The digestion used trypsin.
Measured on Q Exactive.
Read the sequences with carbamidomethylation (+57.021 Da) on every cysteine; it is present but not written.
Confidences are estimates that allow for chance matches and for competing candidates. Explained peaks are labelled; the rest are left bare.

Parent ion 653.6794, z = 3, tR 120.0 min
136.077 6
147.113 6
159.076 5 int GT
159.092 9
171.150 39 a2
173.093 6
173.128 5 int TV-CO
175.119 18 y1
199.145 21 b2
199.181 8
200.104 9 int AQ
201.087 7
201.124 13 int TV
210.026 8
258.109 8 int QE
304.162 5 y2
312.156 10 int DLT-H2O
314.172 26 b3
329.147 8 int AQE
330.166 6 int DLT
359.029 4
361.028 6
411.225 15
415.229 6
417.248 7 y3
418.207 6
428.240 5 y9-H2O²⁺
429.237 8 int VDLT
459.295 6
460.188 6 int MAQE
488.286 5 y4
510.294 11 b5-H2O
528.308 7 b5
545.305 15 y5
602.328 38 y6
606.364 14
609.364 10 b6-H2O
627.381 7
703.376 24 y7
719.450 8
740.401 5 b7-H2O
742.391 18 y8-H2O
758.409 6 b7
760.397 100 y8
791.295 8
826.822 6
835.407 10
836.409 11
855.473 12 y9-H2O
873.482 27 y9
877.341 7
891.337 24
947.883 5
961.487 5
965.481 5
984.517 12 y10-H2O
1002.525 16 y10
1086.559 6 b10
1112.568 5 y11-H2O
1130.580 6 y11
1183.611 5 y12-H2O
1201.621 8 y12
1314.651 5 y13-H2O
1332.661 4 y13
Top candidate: VVDLTVMAQELGTGGALER [high]
PTMs: none
Calculated monoisotopic mass: 1958.0143 Da
Precursor error: +1.1 ppm
Explained intensity: 73%
Residues whose order the peaks leave open: L4-T5